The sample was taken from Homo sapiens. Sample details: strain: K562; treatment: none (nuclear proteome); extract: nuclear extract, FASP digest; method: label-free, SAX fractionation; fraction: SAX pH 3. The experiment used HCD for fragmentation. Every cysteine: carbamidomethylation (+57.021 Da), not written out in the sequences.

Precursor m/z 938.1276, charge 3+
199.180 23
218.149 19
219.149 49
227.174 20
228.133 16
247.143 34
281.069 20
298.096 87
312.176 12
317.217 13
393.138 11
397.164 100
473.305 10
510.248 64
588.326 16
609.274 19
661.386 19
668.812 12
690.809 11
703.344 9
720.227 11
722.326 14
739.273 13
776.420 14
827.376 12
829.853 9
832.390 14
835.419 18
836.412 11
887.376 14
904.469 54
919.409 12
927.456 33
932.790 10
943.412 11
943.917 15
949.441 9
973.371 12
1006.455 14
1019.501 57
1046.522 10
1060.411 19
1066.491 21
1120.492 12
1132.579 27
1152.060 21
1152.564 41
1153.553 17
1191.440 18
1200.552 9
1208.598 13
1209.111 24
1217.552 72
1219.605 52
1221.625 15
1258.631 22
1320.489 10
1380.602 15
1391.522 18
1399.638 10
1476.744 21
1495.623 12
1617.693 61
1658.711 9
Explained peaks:
218.149,y2
317.217,y3
473.305,y5
661.386,y7
776.420,y8
904.469,y10
1019.501,y11
1132.579,y12
1219.605,y13
1476.744,y16
1152.060,y23²⁺
1208.598,y24²⁺
298.096,b2
397.164,b3
510.248,b4
722.326,b6
835.419,b7
668.812,b11²⁺
832.390,b15-NH3²⁺
1152.564,y23²⁺ isotope
Top candidate: CHVLPDLKEEDGSLSLDGADSTGVVAK
Probability correct: 0.99
Calculated mass: 2811.3597 Da
Mass error: +0.5 ppm
Share of listed intensity explained: 46%
Bonds covered: 15 of 26
Protein match: Transcription intermediary factor 1-beta (TRIM28, Q13263)
Residues whose order the peaks leave open: C1-H2, P5-D6, K8-D11, G12-L14, G18-A19, S21-T22, G23-V24, A26-K27